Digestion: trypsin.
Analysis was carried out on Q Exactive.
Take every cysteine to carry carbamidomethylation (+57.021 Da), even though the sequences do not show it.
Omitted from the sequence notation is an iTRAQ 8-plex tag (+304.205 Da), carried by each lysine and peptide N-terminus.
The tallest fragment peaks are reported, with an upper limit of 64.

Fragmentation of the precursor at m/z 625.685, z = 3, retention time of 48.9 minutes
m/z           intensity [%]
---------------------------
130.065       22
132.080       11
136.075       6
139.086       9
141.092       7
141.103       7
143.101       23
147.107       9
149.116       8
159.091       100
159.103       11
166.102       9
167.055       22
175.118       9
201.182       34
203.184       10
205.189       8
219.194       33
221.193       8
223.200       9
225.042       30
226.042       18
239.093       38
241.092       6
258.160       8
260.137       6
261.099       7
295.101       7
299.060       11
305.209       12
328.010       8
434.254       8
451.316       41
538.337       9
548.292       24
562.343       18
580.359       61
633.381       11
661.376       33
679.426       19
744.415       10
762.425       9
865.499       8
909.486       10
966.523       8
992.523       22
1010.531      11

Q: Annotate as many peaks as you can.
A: 159.09 [W immonium] | 305.21 [intact tag] | 434.25 [b1] | 451.32 [y1] | 548.29 [b3] | 562.34 [y2-H2O] | 580.36 [y2] | 633.38 [a4] | 661.38 [b4] | 679.43 [y3] | 744.42 [b5-H2O] | 762.43 [b5] | 865.50 [y4] | 909.49 [b6] | 992.52 [b7-H2O] | 1010.53 [b7]

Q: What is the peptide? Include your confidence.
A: {"EGGITFTWVEK": "99%"}